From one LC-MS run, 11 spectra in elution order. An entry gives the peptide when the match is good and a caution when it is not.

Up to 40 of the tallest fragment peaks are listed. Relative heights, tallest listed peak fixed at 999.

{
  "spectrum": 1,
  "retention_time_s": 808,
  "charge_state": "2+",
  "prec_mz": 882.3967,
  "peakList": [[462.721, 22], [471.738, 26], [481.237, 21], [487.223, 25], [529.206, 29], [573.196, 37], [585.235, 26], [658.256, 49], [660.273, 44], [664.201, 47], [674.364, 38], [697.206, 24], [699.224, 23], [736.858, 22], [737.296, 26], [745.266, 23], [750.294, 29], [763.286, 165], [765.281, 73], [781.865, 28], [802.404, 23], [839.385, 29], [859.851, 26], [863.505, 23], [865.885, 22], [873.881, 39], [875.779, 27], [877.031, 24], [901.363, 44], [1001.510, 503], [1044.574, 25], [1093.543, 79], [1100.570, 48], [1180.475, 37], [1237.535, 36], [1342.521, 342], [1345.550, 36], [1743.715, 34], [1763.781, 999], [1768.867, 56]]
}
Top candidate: EAC(cam)EC(pam)VPTENAAAATR (prob. 40%)
Identified fragments: 664.201 -> b5, 674.364 -> y7, 745.266 -> b6-H2O, 763.286 -> b6, 873.881 -> precursor-NH3²⁺, 1001.510 -> y10, 1100.570 -> y11, 1763.781 -> precursor

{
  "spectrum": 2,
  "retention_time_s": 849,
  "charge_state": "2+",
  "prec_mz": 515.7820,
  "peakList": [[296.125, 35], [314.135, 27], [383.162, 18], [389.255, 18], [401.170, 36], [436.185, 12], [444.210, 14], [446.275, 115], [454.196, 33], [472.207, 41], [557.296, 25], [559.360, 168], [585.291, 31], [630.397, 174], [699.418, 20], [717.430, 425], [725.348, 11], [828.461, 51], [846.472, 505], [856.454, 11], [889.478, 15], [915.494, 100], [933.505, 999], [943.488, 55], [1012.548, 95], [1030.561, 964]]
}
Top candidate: PSESALGTIR (prob. 99%)
Identified fragments: 296.125 -> b3-H2O, 314.135 -> b3, 383.162 -> b4-H2O, 389.255 -> y3, 401.170 -> b4, 444.210 -> a5, 446.275 -> y4, 454.196 -> b5-H2O, 472.207 -> b5, 557.296 -> a6, 559.360 -> y5, 585.291 -> b6, 630.397 -> y6, 699.418 -> y7-H2O, 717.430 -> y7, 725.348 -> b8-H2O, 828.461 -> y8-H2O, 846.472 -> y8, 856.454 -> b9, 915.494 -> y9-H2O, 933.505 -> y9, 1030.561 -> precursor

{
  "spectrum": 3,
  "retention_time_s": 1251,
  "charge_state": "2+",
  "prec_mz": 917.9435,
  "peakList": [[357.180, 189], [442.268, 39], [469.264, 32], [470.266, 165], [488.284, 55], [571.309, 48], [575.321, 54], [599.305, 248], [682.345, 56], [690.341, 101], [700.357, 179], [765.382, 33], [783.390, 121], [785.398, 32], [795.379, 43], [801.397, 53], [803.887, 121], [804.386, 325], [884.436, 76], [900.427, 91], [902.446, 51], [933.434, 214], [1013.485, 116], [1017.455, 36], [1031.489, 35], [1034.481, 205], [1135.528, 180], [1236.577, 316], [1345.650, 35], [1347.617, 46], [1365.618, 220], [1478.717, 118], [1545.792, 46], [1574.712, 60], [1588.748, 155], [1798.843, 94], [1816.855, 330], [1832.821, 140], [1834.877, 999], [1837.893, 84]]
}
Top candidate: N(deam)LQIETTTENDSNINK (prob. 99%)
Identified fragments: 357.180 -> b3, 442.268 -> a4, 470.266 -> b4, 488.284 -> y4, 571.309 -> a5, 575.321 -> y5, 599.305 -> b5, 682.345 -> b6-H2O, 690.341 -> y6, 700.357 -> b6, 783.390 -> b7-H2O, 795.379 -> y14-NH3²⁺, 801.397 -> b7, 803.887 -> y14²⁺, 804.386 -> y7, 884.436 -> b8-H2O, 902.446 -> b8, 933.434 -> y8, 1013.485 -> b9-H2O, 1017.455 -> y9-NH3, 1031.489 -> b9, 1034.481 -> y9, 1135.528 -> y10, 1236.577 -> y11, 1347.617 -> b12, 1365.618 -> y12, 1478.717 -> y13, 1574.712 -> b14, 1588.748 -> y14-H2O, 1834.877 -> precursor

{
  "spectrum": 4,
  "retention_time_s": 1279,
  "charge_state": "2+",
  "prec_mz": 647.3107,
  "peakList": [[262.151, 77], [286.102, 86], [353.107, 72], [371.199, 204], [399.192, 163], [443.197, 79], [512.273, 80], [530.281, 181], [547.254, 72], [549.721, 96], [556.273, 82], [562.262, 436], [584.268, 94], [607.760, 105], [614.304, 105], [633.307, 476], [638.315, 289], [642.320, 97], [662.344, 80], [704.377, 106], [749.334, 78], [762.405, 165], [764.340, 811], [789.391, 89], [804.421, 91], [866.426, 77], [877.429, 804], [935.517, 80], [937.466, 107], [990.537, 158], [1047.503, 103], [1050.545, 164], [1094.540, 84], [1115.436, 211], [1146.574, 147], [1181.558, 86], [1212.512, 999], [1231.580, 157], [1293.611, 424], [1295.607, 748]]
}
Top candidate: TDSILMAGAGN(deam)SR (prob. 95%)
Identified fragments: 262.151 -> y2, 286.102 -> b3-H2O, 399.192 -> b4-H2O, 512.273 -> b5-H2O, 530.281 -> b5, 562.262 -> y6, 633.307 -> y7, 638.315 -> precursor-H2O²⁺, 764.340 -> y8, 789.391 -> b8, 877.429 -> y9, 1293.611 -> precursor

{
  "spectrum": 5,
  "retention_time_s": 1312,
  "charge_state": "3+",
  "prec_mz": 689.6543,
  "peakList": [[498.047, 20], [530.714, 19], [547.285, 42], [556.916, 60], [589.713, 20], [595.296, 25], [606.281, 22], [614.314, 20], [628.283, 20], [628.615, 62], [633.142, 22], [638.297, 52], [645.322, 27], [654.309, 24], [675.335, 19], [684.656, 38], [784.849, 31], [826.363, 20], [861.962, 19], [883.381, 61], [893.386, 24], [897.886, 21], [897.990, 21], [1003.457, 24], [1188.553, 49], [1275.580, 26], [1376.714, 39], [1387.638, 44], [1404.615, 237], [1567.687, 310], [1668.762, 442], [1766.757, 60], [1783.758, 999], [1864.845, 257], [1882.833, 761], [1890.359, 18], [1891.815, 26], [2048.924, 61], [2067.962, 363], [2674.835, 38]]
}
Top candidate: ALVDTYESPD(-h2o)HYFEKDR (prob. 75%)
Identified fragments: 547.285 -> y4, 628.283 -> y15³⁺, 638.297 -> y10²⁺, 645.322 -> b6-H2O, 826.363 -> y13-NH3²⁺, 883.381 -> y14-H2O²⁺, 1188.553 -> y9, 1275.580 -> y10, 1404.615 -> y11, 1567.687 -> y12, 1766.757 -> y14-NH3, 1783.758 -> y14, 1864.845 -> y15-H2O, 1882.833 -> y15

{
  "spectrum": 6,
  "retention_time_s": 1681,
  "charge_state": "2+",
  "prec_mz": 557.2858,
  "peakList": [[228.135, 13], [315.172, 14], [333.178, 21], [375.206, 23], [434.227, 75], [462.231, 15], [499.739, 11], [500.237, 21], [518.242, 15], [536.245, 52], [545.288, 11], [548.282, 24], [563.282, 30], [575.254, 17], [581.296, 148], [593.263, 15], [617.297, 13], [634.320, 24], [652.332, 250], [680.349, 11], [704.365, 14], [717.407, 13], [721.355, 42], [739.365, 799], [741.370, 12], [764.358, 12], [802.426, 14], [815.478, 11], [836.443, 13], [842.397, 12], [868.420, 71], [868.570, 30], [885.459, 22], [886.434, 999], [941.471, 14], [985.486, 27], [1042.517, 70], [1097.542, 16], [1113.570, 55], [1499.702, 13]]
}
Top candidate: AGVFSAFTQ(deam)GK (prob. 98%)
Identified fragments: 228.135 -> b3, 333.178 -> y3, 375.206 -> b4, 434.227 -> y4, 462.231 -> b5, 548.282 -> precursor-H2O²⁺, 563.282 -> y5-H2O, 581.296 -> y5, 634.320 -> y6-H2O, 652.332 -> y6, 680.349 -> b7, 721.355 -> y7-H2O, 739.365 -> y7, 868.420 -> y8-H2O, 886.434 -> y8, 1042.517 -> y10

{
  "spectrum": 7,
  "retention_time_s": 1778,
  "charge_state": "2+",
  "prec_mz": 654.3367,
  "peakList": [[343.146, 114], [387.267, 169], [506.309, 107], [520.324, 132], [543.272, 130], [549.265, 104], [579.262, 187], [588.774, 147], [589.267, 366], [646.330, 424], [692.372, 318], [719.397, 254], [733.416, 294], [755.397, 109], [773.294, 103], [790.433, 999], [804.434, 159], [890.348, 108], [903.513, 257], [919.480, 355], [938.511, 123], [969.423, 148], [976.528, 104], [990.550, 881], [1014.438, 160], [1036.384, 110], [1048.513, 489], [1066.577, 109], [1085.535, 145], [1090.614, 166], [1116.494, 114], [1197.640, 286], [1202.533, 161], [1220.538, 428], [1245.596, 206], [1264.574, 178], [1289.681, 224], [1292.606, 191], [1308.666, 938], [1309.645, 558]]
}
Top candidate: MWSIAAQ(deam)TTGIK (prob. 55%)
Identified fragments: 719.397 -> y7, 790.433 -> y8, 903.513 -> y9, 990.550 -> y10

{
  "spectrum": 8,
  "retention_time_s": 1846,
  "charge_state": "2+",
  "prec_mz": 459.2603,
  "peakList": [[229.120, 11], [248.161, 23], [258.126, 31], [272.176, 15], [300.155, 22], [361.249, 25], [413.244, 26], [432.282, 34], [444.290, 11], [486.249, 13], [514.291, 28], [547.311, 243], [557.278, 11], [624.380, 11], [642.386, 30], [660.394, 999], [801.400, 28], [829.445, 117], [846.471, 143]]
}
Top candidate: AWIDALTK (prob. 99%)
Identified fragments: 229.120 -> internal-ID, 248.161 -> y2, 258.126 -> b2, 300.155 -> internal-IDA, 361.249 -> y3, 413.244 -> internal-IDAL, 432.282 -> y4, 547.311 -> y5, 557.278 -> b5, 642.386 -> y6-H2O, 660.394 -> y6, 829.445 -> y7-NH3, 846.471 -> y7

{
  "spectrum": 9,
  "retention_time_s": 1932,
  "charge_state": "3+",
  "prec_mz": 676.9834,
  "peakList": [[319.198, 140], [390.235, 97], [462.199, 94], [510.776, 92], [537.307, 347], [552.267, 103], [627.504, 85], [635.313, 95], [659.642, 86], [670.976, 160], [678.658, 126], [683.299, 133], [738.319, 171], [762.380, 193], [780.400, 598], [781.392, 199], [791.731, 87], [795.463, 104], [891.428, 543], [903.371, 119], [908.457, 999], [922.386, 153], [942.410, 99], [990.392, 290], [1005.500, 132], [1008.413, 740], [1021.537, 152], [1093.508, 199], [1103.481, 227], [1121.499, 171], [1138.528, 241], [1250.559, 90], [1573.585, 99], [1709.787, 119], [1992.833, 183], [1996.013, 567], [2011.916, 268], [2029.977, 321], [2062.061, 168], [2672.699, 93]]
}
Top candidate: DSTFHGFESLQNQ(deam)FAATK (prob. 50%) / DSTFHGFESLQN(deam)QFAATK (prob. 35%)
Identified fragments for the first candidate: 319.198 -> y3, 390.235 -> y4, 462.199 -> internal-NQ(deam)FA, 537.307 -> y5, 670.976 -> precursor-H2O³⁺, 738.319 -> b13-NH3²⁺, 762.380 -> y7-H2O, 780.400 -> y7, 891.428 -> y8-NH3, 903.371 -> b8-H2O, 908.457 -> y8, 990.392 -> b9-H2O, 1008.413 -> b9, 1021.537 -> y9, 1093.508 -> a10, 1103.481 -> b10-H2O, 1121.499 -> b10

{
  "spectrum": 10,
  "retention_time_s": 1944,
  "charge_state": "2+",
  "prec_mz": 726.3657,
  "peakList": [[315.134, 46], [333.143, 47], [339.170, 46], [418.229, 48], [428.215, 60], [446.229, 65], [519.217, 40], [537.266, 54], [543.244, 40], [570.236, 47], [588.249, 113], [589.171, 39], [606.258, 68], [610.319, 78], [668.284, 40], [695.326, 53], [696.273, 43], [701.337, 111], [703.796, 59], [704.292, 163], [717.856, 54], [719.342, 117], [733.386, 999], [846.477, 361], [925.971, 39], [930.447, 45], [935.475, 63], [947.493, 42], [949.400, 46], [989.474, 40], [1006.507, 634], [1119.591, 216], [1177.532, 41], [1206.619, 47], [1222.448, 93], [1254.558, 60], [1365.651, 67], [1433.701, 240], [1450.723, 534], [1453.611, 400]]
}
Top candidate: SSASLC(cam)LPVDFAGK (prob. 90%)
Identified fragments: 315.134 -> b4-H2O, 333.143 -> b4, 418.229 -> a5, 428.215 -> b5-H2O, 446.229 -> b5, 537.266 -> y5, 588.249 -> b6-H2O, 606.258 -> b6, 701.337 -> b7-H2O, 717.856 -> precursor-NH3²⁺, 719.342 -> b7, 733.386 -> y7, 846.477 -> y8, 989.474 -> y9-NH3, 1006.507 -> y9, 1119.591 -> y10, 1206.619 -> y11

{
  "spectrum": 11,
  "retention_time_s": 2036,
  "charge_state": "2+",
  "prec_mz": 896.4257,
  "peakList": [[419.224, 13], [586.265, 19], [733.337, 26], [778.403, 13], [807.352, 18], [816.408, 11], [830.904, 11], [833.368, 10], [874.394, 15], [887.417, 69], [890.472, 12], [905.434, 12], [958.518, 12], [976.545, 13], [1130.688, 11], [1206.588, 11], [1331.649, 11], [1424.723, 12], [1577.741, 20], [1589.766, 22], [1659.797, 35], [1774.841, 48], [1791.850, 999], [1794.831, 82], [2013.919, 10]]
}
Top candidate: DVHSFFTAGGFALTHAN (prob. 85%)
Identified fragments: 586.265 -> b5, 733.337 -> b6, 887.417 -> precursor-H2O²⁺, 1206.588 -> y12, 1577.741 -> y15, 1659.797 -> b16, 1791.850 -> precursor

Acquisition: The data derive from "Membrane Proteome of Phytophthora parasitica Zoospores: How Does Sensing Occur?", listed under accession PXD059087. Species: Phytophthora nicotianae. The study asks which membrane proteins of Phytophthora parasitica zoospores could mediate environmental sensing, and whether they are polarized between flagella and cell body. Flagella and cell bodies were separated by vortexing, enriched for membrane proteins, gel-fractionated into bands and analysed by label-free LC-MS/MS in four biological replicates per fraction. Sample conditions: material: zoospore flagella membrane fraction; time: zoospore stage; medium: V8 liquid medium, then 2% water agar for 7 days, zoospores released in water; extract: membrane-enriched (Mem-PER), SDS-PAGE gel band in-gel tryptic digest. Protease: trypsin. Spectrometer: timsTOF Pro.